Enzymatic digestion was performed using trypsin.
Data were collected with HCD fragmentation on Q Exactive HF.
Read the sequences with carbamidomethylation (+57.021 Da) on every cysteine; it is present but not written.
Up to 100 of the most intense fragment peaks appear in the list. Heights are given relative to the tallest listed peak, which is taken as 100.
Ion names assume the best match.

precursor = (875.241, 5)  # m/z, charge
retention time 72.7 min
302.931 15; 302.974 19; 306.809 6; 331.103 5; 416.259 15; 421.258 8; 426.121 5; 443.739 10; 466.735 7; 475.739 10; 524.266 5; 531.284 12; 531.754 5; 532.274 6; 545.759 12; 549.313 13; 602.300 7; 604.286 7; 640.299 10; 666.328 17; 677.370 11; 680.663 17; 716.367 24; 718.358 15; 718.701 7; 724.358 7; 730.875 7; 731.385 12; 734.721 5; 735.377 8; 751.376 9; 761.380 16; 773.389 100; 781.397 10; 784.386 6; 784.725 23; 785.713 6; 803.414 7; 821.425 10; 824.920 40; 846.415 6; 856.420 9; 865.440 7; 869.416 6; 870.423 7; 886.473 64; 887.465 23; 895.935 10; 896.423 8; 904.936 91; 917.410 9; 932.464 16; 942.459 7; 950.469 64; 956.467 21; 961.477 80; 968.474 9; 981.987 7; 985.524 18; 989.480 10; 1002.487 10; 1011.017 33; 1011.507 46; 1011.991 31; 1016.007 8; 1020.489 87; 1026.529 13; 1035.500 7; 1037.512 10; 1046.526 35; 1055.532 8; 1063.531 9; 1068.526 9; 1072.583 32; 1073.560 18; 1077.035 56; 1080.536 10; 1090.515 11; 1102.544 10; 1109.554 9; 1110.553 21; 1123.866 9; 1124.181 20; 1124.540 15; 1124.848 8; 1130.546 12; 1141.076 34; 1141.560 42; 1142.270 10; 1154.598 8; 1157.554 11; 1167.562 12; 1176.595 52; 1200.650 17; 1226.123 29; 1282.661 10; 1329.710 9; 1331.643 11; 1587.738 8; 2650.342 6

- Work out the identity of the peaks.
  416.259 y3; 531.284 y4; 716.367 y6; 773.389 y7; 886.473 y8; 443.739 y8^2; 985.524 y9; 1072.583 y10; 1200.650 y11; 1329.710 y12; 730.875 y13^2; 781.397 y14^2; 824.920 y15^2; 904.936 y16^2; 961.477 y17^2; 1011.017 y18^2; 1046.526 y19^2; 1110.553 y20^2; 1141.560 y30^3; 421.258 b4; 549.313 b5; 677.370 b6; 821.425 b8; 950.469 b9; 475.739 b9^2; 524.266 b10^2; 956.467 b17^2; 1020.489 b18^2; 680.663 b18^3; 1077.035 b19^2; 718.358 b19^3; 1141.076 b20^2; 1176.595 b21^2; 784.725 b21^3; 1226.123 b22^2; 1282.661 b23^2; 1055.532 y10-17; 895.935 y16-18^2; 896.423 y16-17^2; 1002.487 y18-17^2; 1037.512 y19-18^2; 803.414 b8-18; 932.464 b9-18; 466.735 b9-18^2; 640.299 b12-18^2; 1011.991 b18-17^2; 1068.526 b19-17^2; 1167.562 b21-18^2

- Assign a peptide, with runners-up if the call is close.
  1. LGLHQQGSEPSYLDRTEQLQAVLCSTMEKSVLGGQDQLR - 99%